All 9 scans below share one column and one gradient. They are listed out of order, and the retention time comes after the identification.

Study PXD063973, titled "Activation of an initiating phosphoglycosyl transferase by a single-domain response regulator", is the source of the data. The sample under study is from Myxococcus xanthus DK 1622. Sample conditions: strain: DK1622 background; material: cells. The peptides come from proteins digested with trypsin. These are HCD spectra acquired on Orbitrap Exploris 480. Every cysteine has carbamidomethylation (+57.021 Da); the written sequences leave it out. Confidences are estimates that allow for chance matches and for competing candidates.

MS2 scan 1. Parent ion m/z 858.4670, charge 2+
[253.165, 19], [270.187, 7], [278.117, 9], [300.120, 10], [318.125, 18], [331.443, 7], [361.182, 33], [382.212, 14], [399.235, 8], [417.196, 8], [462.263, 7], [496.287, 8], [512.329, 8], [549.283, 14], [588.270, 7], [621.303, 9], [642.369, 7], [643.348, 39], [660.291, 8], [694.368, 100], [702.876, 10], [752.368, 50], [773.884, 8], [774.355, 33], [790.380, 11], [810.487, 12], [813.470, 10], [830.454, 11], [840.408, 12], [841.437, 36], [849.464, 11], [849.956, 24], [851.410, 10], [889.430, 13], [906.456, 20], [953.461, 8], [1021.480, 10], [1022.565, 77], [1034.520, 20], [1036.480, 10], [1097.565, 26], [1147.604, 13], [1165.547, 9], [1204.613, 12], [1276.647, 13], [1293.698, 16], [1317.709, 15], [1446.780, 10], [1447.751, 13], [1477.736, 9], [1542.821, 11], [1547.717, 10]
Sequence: LREIGIQPDFLVCR, probability 0.99
Assignments:
694.368  y5
906.456  y7
1034.520  y8
1147.604  y9
1204.613  y10
1317.709  y11
270.187  b2
399.235  b3
512.329  b4
810.487  b7
1022.565  b9
318.125  y2-17
417.196  y3-17
889.430  y7-17
253.165  b2-17
382.212  b3-17
849.464  prec-18^2
849.956  prec-17^2
tR = 29.0 min

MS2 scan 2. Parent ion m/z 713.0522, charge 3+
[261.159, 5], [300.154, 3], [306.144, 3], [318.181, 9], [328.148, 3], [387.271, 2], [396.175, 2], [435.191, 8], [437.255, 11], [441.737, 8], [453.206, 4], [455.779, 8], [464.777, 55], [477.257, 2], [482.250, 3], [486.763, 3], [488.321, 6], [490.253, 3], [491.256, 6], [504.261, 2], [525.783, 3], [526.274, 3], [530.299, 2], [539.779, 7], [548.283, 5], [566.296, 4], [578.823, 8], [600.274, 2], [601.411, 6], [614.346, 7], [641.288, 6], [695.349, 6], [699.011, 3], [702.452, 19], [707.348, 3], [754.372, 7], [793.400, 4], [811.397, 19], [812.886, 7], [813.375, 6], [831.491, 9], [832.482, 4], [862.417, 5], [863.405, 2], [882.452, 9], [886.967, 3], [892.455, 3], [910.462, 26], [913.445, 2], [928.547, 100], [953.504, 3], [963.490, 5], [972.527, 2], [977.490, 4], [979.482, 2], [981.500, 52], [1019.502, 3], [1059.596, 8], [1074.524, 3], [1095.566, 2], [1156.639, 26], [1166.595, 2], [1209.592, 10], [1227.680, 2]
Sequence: STLSHDLGVAPMPETLTLVR, probability 0.99
Assignments:
387.271  y3
488.321  y4
601.411  y5
702.452  y6
831.491  y7
928.547  y8
464.777  y8^2
1059.596  y9
530.299  y9^2
1156.639  y10
578.823  y10^2
1227.680  y11
614.346  y11^2
641.288  b6
754.372  b7
811.397  b8
910.462  b9
981.500  b10
491.256  b10^2
539.779  b11^2
1209.592  b12
455.779  y8-18^2
892.455  b9-18
963.490  b10-18
482.250  b10-18^2
953.504  a10
328.148  internal PET
tR = 31.4 min

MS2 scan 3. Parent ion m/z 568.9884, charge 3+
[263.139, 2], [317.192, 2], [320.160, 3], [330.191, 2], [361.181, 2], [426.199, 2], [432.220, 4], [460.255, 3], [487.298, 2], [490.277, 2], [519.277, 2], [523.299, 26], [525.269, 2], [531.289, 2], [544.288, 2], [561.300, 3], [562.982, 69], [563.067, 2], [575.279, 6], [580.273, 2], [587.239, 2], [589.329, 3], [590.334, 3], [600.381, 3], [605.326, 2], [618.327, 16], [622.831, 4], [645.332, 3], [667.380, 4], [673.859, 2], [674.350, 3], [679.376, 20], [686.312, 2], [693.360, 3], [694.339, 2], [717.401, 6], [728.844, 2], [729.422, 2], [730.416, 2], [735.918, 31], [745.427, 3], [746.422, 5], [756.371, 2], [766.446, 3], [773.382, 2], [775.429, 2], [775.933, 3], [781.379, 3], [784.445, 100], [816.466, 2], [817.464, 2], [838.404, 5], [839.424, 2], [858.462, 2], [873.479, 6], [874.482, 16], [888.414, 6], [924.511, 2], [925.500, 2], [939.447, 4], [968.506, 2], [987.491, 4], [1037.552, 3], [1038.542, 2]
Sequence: HPLLTREEELQLAR, probability 0.90
Assignments:
487.298  y4
600.381  y5
729.422  y6
858.462  y7
622.831  y10^2
679.376  y11^2
735.918  y12^2
784.445  y13^2
523.299  y13^3
673.859  b11^2
775.429  y13-18^2
775.933  y13-17^2
330.191  b3-18
562.982  prec-18^3
Probable second peptide in the scan: KIPGDGVVTGYGTVEGR [z=3] - y3 361.181, y5 561.300, b7 667.380, b8 766.446, y7 781.379, y8 838.404, b10 924.511, y9 939.447
tR = 19.4 min

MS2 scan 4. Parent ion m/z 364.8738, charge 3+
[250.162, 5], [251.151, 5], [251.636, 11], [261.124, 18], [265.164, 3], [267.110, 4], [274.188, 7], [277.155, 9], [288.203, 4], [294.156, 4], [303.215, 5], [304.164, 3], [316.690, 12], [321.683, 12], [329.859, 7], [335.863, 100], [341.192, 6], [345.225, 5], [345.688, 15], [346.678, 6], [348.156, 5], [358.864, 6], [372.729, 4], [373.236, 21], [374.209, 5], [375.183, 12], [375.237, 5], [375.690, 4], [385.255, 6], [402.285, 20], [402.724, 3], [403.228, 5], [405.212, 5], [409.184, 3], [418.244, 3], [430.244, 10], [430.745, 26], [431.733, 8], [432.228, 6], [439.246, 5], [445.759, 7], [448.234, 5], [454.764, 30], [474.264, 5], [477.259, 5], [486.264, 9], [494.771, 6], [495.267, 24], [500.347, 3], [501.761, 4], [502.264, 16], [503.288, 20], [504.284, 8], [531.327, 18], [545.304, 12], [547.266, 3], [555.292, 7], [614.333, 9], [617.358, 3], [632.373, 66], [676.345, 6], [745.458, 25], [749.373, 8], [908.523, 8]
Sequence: SPYLTEVRK, probability 0.99
Assignments:
303.215  y2
402.285  y3
531.327  y4
632.373  y5
316.690  y5^2
745.458  y6
373.236  y6^2
908.523  y7
454.764  y7^2
503.288  y8^2
335.863  y8^3
348.156  b3
385.255  y3-17
445.759  y7-18^2
374.209  internal PYL
Probable second peptide in the scan: NKPHVNIGTIGHVDHGK [z=5] - y3 341.192, b4 477.259, y5 555.292, y7 749.373
tR = 13.7 min

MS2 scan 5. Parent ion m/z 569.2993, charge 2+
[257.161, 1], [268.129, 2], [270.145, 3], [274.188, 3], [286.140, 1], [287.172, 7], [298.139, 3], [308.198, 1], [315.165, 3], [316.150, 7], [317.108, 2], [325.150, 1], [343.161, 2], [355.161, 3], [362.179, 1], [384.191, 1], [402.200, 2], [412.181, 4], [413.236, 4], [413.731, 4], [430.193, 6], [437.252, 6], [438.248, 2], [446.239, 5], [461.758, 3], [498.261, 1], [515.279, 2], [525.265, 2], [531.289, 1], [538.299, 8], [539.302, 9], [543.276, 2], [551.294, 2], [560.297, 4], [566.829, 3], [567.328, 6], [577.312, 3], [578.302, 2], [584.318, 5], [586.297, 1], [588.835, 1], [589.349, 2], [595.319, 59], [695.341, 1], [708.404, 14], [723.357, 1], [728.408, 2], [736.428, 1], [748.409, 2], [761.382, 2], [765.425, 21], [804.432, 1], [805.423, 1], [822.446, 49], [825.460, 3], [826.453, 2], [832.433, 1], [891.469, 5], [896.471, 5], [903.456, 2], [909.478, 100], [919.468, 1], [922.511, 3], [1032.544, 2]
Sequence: DLSGGLGTYVR, probability 0.99
Assignments:
274.188  y2
437.252  y3
538.299  y4
595.319  y5
708.404  y6
765.425  y7
822.446  y8
909.478  y9
316.150  b3
430.193  b5
543.276  b6
257.161  y2-17
577.312  y5-18
804.432  y8-18
805.423  y8-17
891.469  y9-18
446.239  y9-18^2
298.139  b3-18
355.161  b4-18
412.181  b5-18
525.265  b6-18
402.200  a5
515.279  a6
560.297  prec-18^2
315.165  internal LSGG
tR = 23.7 min

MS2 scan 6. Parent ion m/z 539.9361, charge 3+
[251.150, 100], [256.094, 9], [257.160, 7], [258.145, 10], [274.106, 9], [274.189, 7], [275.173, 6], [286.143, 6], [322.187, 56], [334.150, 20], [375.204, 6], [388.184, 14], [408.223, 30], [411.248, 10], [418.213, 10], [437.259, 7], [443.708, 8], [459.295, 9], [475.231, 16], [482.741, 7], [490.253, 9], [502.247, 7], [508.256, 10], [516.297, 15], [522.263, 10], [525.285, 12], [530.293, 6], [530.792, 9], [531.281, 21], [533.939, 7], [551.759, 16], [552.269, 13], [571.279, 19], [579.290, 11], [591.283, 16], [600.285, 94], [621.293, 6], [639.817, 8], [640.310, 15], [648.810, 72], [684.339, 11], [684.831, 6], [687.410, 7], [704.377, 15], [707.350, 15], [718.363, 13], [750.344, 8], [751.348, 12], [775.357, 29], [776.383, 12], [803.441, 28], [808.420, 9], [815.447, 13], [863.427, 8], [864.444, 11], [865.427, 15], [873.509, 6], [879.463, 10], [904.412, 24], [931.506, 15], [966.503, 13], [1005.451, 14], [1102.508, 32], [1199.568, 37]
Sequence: LHAPPPTEGFCHVR, probability 0.99
Assignments:
274.189  y2
411.248  y3
571.279  y4
286.143  y4^2
775.357  y6
388.184  y6^2
904.412  y7
1005.451  y8
1102.508  y9
551.759  y9^2
1199.568  y10
600.285  y10^2
648.810  y11^2
684.339  y12^2
251.150  b2
322.187  b3
516.297  b5
257.160  y2-17
443.708  y7-18^2
591.283  y10-18^2
639.817  y11-18^2
640.310  y11-17^2
533.939  prec-18^3
tR = 15.8 min

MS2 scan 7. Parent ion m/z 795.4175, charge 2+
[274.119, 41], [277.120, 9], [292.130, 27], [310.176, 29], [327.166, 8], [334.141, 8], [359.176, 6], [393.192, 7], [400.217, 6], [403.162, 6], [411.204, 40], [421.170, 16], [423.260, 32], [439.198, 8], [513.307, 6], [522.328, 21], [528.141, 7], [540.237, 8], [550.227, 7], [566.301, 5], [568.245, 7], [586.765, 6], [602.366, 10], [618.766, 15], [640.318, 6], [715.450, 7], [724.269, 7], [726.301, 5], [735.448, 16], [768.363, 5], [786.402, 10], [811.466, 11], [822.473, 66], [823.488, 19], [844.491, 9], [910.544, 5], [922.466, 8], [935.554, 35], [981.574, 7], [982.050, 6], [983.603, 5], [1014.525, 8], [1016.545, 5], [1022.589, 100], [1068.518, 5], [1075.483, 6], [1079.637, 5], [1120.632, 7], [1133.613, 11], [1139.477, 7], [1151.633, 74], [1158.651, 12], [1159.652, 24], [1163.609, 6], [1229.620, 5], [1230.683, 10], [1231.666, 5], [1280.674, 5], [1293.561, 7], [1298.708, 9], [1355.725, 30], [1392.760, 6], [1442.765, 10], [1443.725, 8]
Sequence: FSGFESLSNVVLYK, probability 0.99
Assignments:
310.176  y2
423.260  y3
522.328  y4
735.448  y6
822.473  y7
935.554  y8
1022.589  y9
1151.633  y10
1298.708  y11
1355.725  y12
1442.765  y13
292.130  b3
439.198  b4
568.245  b5
768.363  b7
1068.518  b10
1280.674  b12
1443.725  b13
1133.613  y10-18
274.119  b3-18
550.227  b5-18
411.204  a4
786.402  prec-18^2
277.120  internal FE
334.141  internal GFE
400.217  internal SNVV
421.170  internal SGFE
tR = 34.1 min

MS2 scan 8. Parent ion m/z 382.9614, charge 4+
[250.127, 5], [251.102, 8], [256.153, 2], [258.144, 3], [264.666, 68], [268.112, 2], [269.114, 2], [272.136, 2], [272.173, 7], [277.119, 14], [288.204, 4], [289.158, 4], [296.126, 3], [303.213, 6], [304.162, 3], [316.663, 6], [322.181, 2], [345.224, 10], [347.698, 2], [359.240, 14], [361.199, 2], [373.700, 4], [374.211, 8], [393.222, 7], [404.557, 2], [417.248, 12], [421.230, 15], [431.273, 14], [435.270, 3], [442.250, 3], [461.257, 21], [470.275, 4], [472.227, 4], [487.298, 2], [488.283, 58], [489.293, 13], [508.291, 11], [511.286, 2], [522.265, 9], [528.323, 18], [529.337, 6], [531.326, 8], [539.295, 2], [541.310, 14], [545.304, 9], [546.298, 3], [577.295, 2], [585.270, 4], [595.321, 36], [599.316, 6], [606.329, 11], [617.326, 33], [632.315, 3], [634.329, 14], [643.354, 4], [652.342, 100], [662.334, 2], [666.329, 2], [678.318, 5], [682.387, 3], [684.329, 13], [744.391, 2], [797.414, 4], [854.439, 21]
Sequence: FGIVRDPTDPQKR, probability 0.99
Assignments:
303.213  y2
431.273  y3
528.323  y4
264.666  y4^2
643.354  y5
322.181  y5^2
744.391  y6
421.230  y7^2
606.329  y10^2
404.557  y10^3
442.250  y11^3
461.257  y12^3
417.248  b4
393.222  b7^2
256.153  y4-17^2
682.387  y12-18^2
tR = 15.1 min

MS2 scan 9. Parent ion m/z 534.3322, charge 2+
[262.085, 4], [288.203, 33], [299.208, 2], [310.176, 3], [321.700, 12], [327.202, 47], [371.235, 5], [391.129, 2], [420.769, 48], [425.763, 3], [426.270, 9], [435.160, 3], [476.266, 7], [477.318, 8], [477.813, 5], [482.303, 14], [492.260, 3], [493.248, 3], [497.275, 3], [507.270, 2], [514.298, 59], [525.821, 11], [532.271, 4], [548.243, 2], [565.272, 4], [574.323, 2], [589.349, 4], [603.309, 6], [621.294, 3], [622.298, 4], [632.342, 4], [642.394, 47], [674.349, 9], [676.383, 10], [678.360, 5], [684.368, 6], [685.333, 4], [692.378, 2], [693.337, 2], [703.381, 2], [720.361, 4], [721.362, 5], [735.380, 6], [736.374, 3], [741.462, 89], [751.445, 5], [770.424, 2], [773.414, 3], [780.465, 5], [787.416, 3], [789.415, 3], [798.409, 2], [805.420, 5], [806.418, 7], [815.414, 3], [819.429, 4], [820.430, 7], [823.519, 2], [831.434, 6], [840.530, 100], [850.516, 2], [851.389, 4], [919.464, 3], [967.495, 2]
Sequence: NIVVKPELR, probability 0.99
Assignments:
288.203  y2
514.298  y4
642.394  y5
321.700  y5^2
741.462  y6
371.235  y6^2
840.530  y7
420.769  y7^2
327.202  b3
426.270  b4
780.465  b7
497.275  y4-17
310.176  b3-17
299.208  a3
525.821  prec-17^2
Probable second peptide in the scan: KSTPFAAQVAAGDAAAK [z=3] - y6 532.271, y7 603.309, b6 632.342, y8 674.349, b7 703.381, y9 773.414, b8 831.434
tR = 17.1 min